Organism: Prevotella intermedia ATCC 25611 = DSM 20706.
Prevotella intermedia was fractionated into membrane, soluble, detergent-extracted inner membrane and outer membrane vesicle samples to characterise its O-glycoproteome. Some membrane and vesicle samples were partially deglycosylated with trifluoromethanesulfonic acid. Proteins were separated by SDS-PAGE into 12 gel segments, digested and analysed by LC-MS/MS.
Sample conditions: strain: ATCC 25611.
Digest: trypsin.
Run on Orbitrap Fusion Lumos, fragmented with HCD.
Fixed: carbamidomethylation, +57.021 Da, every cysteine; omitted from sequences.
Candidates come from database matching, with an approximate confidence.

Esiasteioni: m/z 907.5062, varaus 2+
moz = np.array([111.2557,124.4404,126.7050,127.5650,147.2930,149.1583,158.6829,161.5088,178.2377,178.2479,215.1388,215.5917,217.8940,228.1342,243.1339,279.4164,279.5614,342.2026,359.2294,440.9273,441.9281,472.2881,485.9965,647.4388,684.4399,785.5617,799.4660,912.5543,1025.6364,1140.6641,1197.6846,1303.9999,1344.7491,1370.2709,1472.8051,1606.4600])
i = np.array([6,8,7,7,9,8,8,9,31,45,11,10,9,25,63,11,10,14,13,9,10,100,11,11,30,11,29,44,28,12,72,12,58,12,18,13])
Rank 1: LEVQFGDIIDLVPLSR
How sure: 99%
Not ruled out: -
Modified residues: none
Formula: C83H136N20O25
Theoretical neutral mass: 1812.9985 Da
Precursor mass error: -0.4 ppm
Matched intensity: 64%
Backbone bonds with an ion: 10 of 15
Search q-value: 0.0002
Labelled peaks: 215.1388 (a2), 228.1342 (internal VQ), 243.1339 (b2), 342.2026 (b3), 472.2881 (y4), 684.4399 (y6), 799.4660 (y7), 912.5543 (y8), 1025.6364 (y9), 1140.6641 (y10), 1197.6846 (y11), 1344.7491 (y12), 1472.8051 (y13)